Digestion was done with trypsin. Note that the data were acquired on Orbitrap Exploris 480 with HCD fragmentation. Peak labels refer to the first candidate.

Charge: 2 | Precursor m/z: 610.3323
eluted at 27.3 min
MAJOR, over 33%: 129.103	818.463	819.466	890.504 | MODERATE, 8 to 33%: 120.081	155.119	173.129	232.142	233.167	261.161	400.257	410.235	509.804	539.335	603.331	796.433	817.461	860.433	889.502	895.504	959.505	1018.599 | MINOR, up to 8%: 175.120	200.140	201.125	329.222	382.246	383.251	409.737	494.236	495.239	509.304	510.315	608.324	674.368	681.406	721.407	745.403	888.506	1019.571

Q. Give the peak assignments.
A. [(175.120, "y1+ +R"), (603.331, "y5+"), (674.368, "y6+ +A"), (745.403, "y7+ +A"), (860.433, "y8+ +D"), (959.505, "y9+ +V"), (261.161, "b2+ +LF"), (539.335, "y5-CH4SO+"), (681.406, "y7-CH4SO+"), (796.433, "y8-CH4SO+"), (895.504, "y9-CH4SO+"), (233.167, "a2+"), (120.081, "imm(F)")]

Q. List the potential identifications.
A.
1) LFVDAAPIAM(ox)R (confidence 0.99)
Probable co-eluting peptide: SLKAPLIFDGR, charge 2, m/z 608.86; its peaks: b2+ 201.125, y2+ 232.142, b3+ 329.222, b4+ 400.257, y4+ 494.236, y7+ 817.461